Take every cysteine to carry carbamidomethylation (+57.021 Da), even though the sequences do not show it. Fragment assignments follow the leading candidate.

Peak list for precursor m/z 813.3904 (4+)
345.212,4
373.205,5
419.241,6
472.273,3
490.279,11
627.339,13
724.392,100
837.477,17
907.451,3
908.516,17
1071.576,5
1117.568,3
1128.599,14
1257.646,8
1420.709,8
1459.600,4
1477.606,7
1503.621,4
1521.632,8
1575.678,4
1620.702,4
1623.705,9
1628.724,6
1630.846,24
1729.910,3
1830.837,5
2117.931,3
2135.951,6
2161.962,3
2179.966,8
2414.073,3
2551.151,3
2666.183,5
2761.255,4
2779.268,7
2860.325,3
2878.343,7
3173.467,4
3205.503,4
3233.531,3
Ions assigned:
m/z 419.241: y3 +IMR
m/z 490.279: y4 +A
m/z 627.339: y5 +H
m/z 724.392: y6 +P
m/z 837.477: y7 +L
m/z 908.516: y8 +A
m/z 1071.576: y9 +Y
m/z 1128.599: y10 +G
m/z 2551.151: y23
m/z 2666.183: y24 +D
m/z 2779.268: y25 +L
m/z 2878.343: y26 +V
m/z 373.205: b4
m/z 472.273: b5 +V
m/z 2179.966: b21
m/z 2414.073: b23 +YA
m/z 2761.255: b26 +LPH
m/z 2860.325: y26-H2O
m/z 2161.962: b21-H2O
m/z 345.212: a4
Rank 1: TTGIVLDSGDGVTHNVP[Oxidation]IYEGYALPHAIMR, carrying a calcium ion in place of two protons (+37.947 Da) at an undetermined site (confidence 0.40)

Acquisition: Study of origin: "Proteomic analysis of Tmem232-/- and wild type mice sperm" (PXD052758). The sample analysed here came from Mus musculus. The digestion used trypsin. The mass spectrometer was timsTOF Pro. Where isotope peaks gave a fragment's charge, it was converted to its singly charged m/z.